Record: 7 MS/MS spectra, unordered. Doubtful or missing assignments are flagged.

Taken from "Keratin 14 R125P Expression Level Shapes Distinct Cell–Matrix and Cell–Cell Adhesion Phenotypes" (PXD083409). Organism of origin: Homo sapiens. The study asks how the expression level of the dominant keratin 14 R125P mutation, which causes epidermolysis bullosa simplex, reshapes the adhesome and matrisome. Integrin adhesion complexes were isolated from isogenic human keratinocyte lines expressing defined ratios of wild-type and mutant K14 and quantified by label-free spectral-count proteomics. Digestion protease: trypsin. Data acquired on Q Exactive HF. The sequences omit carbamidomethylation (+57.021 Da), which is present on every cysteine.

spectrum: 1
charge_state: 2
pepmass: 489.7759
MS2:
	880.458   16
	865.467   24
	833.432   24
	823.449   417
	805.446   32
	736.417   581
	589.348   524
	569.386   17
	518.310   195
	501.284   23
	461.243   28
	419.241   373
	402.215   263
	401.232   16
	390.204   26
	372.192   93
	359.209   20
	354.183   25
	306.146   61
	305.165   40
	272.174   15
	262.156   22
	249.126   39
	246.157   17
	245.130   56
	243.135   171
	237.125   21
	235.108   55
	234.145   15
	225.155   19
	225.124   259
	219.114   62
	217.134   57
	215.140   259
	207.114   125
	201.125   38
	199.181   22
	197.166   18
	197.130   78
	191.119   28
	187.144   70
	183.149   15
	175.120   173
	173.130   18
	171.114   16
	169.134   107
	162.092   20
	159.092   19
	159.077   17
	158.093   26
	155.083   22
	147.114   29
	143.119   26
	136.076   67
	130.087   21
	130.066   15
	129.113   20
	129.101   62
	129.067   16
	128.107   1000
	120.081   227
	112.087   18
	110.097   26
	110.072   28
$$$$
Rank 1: (+42.01)-LSFAVPFR, very likely
Mods: acetylation on the N-terminus
Bond coverage: 6 of 7
Fragment annotation: 112.087 is immonium R-NH3; 120.081 is immonium F; 128.107 is a1; 129.113 is immonium R; 143.119 is internal AV-CO; 158.093 is y1-NH3; 169.134 is internal VP-CO; 171.114 is internal AV; 175.120 is y1; 191.119 is internal FA-CO; 197.130 is internal VP; 207.114 is internal SF-CO; 215.140 is a2; 217.134 is internal PF-CO; 219.114 is internal FA; 225.124 is b2-H2O; 235.108 is internal SF; 243.135 is b2; 245.130 is internal PF; 305.165 is y2-NH3; 306.146 is internal SFA; 372.192 is b3-H2O; 390.204 is b3; 401.232 is y3-H2O; 402.215 is y3-NH3; 419.241 is y3; 461.243 is b4; 501.284 is y4-NH3; 518.310 is y4; 589.348 is y5; 736.417 is y6; 805.446 is y7-H2O; 823.449 is y7

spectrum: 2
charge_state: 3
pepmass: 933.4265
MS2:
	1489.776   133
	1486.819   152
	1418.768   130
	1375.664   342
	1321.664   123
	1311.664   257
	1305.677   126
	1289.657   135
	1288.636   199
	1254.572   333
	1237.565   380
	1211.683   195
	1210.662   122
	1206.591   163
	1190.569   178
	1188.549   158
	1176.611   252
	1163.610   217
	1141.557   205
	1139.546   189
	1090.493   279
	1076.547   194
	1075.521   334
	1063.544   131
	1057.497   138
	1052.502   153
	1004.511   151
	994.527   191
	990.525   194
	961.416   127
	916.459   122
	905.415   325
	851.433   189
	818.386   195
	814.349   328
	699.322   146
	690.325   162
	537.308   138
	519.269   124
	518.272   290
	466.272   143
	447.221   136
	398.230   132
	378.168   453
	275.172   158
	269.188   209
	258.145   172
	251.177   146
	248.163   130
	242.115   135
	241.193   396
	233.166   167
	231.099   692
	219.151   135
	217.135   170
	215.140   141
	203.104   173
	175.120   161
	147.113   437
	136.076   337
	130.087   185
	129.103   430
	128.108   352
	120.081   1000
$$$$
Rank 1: (+42.01)-LLEDGEDFNLGDALDSSNSM(+15.99)QTIQK, very likely
Mods: acetylation on the N-terminus and oxidation on M20
Bond coverage: 12 of 24
Fragment annotation: 120.081 is immonium F; 128.108 is a1; 129.103 is y1-H2O; 130.087 is y1-NH3; 147.113 is y1; 241.193 is a2; 251.177 is b2-H2O; 258.145 is y2-NH3; 269.188 is b2; 275.172 is y2; 398.230 is b3; 699.322 is b6; 814.349 is b7; 851.433 is y7; 961.416 is b8; 1052.502 is y9; 1139.546 is y10; 1188.549 is b10; 1190.569 is y11-CH4SO; 1254.572 is y11

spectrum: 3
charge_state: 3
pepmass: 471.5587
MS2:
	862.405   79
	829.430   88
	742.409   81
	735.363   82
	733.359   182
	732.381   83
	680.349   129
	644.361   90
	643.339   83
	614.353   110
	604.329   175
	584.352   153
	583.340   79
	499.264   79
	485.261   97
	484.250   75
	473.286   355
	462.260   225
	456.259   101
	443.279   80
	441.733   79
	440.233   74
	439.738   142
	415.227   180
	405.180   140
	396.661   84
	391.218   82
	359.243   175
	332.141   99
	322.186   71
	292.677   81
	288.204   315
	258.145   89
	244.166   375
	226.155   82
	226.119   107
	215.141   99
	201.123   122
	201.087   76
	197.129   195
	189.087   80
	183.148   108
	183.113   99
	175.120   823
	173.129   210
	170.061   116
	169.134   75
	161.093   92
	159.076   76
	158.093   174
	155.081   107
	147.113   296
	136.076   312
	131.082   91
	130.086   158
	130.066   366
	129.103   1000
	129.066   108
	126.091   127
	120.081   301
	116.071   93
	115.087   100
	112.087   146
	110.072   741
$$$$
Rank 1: unknown

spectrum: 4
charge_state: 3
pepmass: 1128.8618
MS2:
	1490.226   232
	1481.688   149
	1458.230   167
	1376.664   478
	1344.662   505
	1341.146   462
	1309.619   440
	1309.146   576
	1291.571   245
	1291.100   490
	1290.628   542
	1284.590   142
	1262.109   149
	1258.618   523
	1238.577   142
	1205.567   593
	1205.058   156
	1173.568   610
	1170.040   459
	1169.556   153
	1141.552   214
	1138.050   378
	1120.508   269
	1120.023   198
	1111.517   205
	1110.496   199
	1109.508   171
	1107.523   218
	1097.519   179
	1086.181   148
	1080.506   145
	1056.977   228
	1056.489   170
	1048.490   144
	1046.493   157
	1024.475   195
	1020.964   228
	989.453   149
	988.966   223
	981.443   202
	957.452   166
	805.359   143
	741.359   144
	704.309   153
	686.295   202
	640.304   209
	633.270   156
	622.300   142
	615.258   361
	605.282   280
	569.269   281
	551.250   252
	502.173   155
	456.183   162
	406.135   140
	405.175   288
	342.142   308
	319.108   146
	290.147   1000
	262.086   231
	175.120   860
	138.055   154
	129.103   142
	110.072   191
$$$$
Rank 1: MTPAPASCSQELPSAEDNSPMASDPLGVVRGGR, long shot; else QQTLSMLQ(+0.98)DGAAPTPGEEPPLMQEITAMQDR, long shot; else QQTLSMLQDGAAPTPGEEPPLMQEITAMQ(+0.98)DR, long shot; else QQTLSMLQDGAAPTPGEEPPLMQ(+0.98)EITAMQDR, long shot
Fragment annotation for the leading candidate: 175.120 is y1; 569.269 is b6

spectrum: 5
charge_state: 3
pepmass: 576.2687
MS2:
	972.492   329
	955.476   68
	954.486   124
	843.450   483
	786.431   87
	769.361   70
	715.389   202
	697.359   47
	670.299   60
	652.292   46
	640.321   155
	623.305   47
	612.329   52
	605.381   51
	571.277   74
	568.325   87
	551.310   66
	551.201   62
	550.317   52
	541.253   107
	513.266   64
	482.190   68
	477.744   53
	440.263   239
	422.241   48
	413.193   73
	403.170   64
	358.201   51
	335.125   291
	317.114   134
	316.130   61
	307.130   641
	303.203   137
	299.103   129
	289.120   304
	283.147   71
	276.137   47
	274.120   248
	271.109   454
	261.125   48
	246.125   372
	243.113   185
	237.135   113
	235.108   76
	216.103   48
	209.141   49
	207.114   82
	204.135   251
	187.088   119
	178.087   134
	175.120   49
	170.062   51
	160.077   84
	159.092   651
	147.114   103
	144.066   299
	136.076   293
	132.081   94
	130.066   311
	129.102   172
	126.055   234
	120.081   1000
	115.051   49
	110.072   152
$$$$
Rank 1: (+42.01)-EYFSWEGAFQHVGK, likely
Fragment annotation: 110.072 is immonium H; 120.081 is immonium F; 129.102 is y1-H2O; 136.076 is immonium Y; 144.066 is a1; 147.114 is y1; 159.092 is immonium W; 204.135 is y2; 207.114 is internal FS-CO; 209.141 is internal HV-CO; 235.108 is internal FS; 237.135 is internal HV; 246.125 is internal SW-CO; 274.120 is internal SW; 276.137 is internal FQ; 303.203 is y3; 307.130 is a2; 316.130 is internal WE; 317.114 is b2-H2O; 335.125 is b2; 358.201 is y6++; 413.193 is internal FQH; 440.263 is y4; 477.744 is y9-H2O++; 482.190 is b3; 568.325 is y5; 571.277 is y10-NH3++; 623.305 is y11++; 715.389 is y6; 769.361 is y13-H2O++; 786.431 is y7; 843.450 is y8; 954.486 is y9-H2O; 955.476 is y9-NH3; 972.492 is y9

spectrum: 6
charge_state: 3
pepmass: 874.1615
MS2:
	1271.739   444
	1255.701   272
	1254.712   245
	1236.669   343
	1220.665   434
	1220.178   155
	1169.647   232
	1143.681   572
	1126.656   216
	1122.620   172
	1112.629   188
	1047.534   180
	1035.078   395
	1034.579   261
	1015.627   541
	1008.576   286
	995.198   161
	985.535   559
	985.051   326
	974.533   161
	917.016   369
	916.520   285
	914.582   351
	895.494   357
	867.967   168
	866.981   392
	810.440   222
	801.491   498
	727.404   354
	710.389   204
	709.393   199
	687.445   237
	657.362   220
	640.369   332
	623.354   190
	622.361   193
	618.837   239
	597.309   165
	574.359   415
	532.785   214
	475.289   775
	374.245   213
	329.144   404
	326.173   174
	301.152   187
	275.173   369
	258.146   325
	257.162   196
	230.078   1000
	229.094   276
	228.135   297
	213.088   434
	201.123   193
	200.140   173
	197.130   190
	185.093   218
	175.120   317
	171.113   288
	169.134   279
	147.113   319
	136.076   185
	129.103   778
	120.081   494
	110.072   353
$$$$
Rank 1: (+42.01)-LKQEVSPALNNLQQTLNIVTVQK, likely
Fragment annotation: 129.103 is y1-H2O; 147.113 is y1; 257.162 is y2-H2O; 258.146 is y2-NH3; 275.173 is y2; 374.245 is y3; 475.289 is y4; 574.359 is y5; 618.837 is b11++; 622.361 is b5-H2O; 623.354 is internal PALNNL; 640.369 is b5; 687.445 is y6; 709.393 is b6-H2O; 727.404 is b6; 801.491 is y7; 895.494 is b8; 914.582 is y8; 1008.576 is b9; 1015.627 is y9; 1122.620 is b10; 1126.656 is y10-NH3; 1143.681 is y10; 1236.669 is b11; 1254.712 is y11-NH3; 1271.739 is y11

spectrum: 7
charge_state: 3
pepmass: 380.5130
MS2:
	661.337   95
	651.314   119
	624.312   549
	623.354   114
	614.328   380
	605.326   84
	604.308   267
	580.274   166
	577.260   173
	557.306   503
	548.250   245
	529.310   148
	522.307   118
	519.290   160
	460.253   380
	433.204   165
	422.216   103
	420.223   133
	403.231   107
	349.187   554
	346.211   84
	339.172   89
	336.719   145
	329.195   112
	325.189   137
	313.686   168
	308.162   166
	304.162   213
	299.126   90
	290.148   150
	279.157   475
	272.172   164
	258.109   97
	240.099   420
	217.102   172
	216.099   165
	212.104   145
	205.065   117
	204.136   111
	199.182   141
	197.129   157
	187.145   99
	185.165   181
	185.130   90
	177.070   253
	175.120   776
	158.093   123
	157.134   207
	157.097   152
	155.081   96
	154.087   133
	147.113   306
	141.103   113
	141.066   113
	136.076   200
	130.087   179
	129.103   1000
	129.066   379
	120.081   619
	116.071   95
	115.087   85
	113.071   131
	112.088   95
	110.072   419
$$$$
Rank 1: (+42.01)-HHTAAFEER, toss-up
Fragment annotation: 110.072 is immonium H; 112.088 is immonium R-NH3; 120.081 is immonium F; 158.093 is y1-NH3; 175.120 is y1; 217.102 is y3++; 290.148 is internal AAF; 299.126 is b2-H2O; 304.162 is y2; 433.204 is y3; 580.274 is y4; 651.314 is y5